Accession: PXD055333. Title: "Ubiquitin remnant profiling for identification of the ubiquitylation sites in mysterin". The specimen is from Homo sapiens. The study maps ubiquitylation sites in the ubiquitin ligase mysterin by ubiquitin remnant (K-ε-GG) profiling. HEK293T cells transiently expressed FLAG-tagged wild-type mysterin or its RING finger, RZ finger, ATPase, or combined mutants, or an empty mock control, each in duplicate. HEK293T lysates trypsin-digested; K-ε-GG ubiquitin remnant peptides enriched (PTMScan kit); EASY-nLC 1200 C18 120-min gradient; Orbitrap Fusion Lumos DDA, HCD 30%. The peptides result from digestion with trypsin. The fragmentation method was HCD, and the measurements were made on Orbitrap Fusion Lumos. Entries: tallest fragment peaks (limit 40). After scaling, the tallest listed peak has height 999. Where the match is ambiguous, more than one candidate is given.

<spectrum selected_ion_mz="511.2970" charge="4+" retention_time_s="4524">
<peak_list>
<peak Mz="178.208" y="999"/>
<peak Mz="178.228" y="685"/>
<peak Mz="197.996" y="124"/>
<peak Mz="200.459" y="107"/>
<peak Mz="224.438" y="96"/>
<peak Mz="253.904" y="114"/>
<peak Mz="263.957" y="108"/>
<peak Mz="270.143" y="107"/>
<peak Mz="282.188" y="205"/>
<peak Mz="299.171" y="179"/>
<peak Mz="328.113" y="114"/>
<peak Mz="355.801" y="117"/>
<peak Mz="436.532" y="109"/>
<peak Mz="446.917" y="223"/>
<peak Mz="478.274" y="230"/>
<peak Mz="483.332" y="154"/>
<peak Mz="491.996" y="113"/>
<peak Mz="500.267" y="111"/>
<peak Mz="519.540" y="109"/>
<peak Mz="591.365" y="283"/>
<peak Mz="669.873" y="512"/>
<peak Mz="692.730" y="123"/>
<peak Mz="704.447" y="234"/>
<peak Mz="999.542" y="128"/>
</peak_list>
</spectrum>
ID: LLHNILPK(+114.04)DVAAHFLAR
Confidence: highly likely
PTMs: a diglycine remnant of ubiquitin on K8
Chemical formula: C94H152N28O23
Theoretical neutral mass: 2041.1585 Da
Error: +0.2 ppm
Intensity explained: 33%
Observed mass: 2041.159 Da
Stretches of unproven order: L1-N4, P7-K8, D9-R17
Assigned peaks: 999.542 [y9], 500.267 [y9++], 669.873 [y11++], 446.917 [y11+++], 478.274 [b4], 591.365 [b5], 704.447 [b6]